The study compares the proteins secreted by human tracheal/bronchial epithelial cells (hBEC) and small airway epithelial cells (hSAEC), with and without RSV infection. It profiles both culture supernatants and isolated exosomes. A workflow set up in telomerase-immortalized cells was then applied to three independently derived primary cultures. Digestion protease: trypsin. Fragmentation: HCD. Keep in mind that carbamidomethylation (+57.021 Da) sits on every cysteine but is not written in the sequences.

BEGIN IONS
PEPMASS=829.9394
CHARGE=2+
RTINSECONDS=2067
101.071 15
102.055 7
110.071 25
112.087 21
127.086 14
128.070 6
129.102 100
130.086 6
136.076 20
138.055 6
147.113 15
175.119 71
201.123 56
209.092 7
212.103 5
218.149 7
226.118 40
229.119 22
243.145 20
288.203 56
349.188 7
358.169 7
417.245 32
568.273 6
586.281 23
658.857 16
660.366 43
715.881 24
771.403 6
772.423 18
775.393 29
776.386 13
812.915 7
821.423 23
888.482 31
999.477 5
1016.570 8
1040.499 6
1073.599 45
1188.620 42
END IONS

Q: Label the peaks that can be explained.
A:
y_1 +R	175.119
y_2 +I	288.203
y_3 +E	417.245
y_5 +KD	660.366
y_6 +D	775.393
y_7 +L	888.482
y_8 +K	1016.570
y_9 +G	1073.599
y_10 +D	1188.620
y_11++ +K	658.857
y_12++ +N	715.881
y_13++ +L	772.423
b_2 +DL	229.119
b_5 +NKD	586.281
b_7 +GK	771.403
b_5-H2O	568.273
a_2	201.123
parent-NH3++	821.423
NK internal	243.145
NKD internal	358.169
immonium E	102.055
immonium R-NH3	112.087

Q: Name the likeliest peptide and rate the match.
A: DLNKDGKLDKDEIR
Confidence: 99%

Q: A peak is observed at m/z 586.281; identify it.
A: m/z 586.281 is b_5: the first 5 residues (DLNKD), charge 1+.

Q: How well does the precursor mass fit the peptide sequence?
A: Using the theoretical m/z of 829.9390, one obtains an error of +0.4 ppm.